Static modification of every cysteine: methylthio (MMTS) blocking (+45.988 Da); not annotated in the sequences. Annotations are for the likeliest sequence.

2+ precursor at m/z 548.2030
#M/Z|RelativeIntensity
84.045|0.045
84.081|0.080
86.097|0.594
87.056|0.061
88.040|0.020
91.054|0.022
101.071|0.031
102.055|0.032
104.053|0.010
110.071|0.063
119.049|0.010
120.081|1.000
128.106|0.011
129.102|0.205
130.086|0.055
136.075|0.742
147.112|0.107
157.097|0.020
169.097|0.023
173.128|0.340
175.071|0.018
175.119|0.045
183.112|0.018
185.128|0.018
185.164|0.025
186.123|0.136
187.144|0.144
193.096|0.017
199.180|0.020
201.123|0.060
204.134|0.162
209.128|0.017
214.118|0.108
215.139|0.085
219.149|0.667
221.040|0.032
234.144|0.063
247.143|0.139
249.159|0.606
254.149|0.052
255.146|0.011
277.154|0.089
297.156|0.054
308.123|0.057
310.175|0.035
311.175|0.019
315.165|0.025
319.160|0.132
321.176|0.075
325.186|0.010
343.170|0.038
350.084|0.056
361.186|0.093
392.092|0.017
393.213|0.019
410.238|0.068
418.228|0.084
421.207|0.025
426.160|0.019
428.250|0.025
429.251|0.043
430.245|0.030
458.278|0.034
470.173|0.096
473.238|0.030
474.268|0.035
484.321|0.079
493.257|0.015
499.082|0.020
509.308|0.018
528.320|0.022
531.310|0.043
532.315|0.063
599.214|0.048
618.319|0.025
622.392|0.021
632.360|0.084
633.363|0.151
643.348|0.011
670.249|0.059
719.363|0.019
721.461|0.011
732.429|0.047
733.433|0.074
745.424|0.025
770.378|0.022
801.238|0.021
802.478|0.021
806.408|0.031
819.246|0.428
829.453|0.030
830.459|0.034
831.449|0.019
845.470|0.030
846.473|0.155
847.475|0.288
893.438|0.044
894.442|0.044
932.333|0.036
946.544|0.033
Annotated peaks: 84.045 [imm. E-H2O], 84.081 [imm. K-NH3], 86.097 [imm. L/I], 102.055 [imm. E], 129.102 [y1-H2O], 130.086 [y1-NH3], 136.075 [imm. Y], 147.112 [y1], 234.144 [y2], 249.159 [a2], 277.154 [b2], 321.176 [y3], 350.084 [internal CAE], 470.173 [y4], 499.082 [internal CAEC], 599.214 [y5], 670.249 [y6], 801.238 [y7-H2O], 819.246 [y7], 932.333 [y8]
Call: YICAECSSK
Confidence in the match: almost certain
Formula: C43H70N10O15S4
Calculated mass: 1094.3905 Da
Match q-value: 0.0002
From protein: DNA-directed RNA polymerases I, II, and III subunit RPABC4 (RPC10, P40422)
Protein positions: 29-37
Precursor neutral mass: 1094.391 Da
Order not fixed by the main ion series: none

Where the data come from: The biological material was derived from Saccharomyces cerevisiae. The sample: material: whole cell lysate, affinity pulldown eluate; medium: YPD; time: mid-exponential phase. Protease: trypsin. Spectra were acquired on Q Exactive.